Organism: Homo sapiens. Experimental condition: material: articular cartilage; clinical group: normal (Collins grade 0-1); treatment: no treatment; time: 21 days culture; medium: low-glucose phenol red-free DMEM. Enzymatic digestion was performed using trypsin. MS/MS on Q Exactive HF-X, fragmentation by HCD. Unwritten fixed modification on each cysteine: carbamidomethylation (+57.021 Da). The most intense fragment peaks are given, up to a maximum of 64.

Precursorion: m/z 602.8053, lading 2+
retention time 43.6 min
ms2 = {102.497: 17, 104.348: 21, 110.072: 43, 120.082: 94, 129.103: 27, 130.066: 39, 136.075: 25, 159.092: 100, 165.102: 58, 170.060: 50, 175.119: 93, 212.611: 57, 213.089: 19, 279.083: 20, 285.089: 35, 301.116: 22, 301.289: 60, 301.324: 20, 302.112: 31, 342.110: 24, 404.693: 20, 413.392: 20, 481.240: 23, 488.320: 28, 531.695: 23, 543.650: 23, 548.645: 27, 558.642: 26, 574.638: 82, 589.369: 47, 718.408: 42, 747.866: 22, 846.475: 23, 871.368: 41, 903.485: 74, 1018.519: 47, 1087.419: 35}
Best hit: WDGQETTLVR
Conf.: 0.99
Other contenders: none
Chemical formula: C52H81N15O18; Calculated monoisotopic mass: 1203.5884 Da; Precursor error: +6.3 ppm; Bonds covered: 7 of 9; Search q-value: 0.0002; Species: Homo sapiens; Observed mass: 1203.596 Da
Marked peaks: 159.092 is imm W, 175.119 is y1, 903.485 is y8, 1018.519 is y9, 589.369 is y5, 718.408 is y6, 302.112 is b2, 488.320 is y4, 846.475 is y7, 301.116 is internal DGQ